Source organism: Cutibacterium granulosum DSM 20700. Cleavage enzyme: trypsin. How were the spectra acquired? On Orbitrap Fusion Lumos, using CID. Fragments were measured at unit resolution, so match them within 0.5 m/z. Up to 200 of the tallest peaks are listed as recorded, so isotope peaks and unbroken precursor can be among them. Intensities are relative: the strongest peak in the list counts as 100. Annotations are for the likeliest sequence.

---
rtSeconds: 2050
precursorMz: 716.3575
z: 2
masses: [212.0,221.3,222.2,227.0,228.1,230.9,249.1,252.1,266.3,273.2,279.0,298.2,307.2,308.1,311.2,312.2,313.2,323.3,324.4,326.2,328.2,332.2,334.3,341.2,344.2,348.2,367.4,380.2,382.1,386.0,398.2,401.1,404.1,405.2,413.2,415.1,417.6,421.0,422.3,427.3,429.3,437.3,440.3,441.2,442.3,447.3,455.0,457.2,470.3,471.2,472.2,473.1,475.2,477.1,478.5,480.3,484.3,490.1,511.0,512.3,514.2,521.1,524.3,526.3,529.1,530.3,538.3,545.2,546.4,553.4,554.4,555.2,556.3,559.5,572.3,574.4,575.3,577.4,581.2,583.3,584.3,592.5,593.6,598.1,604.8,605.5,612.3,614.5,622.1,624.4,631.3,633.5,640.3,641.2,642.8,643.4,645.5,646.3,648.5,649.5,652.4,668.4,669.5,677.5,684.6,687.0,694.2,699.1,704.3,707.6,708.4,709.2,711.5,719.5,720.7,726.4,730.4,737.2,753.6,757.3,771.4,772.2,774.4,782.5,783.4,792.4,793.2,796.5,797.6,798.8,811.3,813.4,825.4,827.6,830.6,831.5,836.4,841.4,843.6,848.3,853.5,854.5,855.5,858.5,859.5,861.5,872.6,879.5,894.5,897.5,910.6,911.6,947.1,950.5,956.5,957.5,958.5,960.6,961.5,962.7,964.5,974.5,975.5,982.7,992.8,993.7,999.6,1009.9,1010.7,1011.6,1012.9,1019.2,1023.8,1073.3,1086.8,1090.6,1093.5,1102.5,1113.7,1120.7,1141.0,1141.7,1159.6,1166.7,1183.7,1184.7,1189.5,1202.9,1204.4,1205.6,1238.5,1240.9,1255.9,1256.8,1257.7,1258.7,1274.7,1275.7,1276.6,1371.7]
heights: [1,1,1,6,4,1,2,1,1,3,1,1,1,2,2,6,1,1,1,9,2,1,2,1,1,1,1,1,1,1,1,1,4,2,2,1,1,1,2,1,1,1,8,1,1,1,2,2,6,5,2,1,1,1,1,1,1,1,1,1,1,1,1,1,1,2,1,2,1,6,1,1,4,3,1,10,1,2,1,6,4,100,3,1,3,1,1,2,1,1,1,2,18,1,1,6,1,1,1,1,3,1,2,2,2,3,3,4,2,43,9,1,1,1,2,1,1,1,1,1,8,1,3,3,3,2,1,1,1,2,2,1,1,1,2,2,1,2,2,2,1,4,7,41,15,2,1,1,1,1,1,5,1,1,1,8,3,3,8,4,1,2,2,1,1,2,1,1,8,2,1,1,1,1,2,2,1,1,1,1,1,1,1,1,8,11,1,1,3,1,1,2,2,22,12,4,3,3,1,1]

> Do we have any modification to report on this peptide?
None.

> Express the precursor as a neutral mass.
Applying (m/z − 1.00728) × 2 yields 1430.700 Da.

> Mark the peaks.
b2 249.1, y2 312.2, b3-H2O 328.2, y3 440.3, y3 13C 441.2, b4-H2O 457.2, y4 553.4, y4 13C 554.4, b5-H2O 556.3, b5 574.4, b5 13C 575.3, y10 2+ 592.5, y5 640.3, y5 13C 641.2, b6-H2O 643.4, precursor-H2O 2+ 707.6, y6 771.4, b7-H2O 774.4, y7 858.5, y7 13C 859.5, b8-H2O 861.5, y8 957.5, y8 13C 958.5, y10 1183.7

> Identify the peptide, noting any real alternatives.
FTPEVSMSIQHR 99%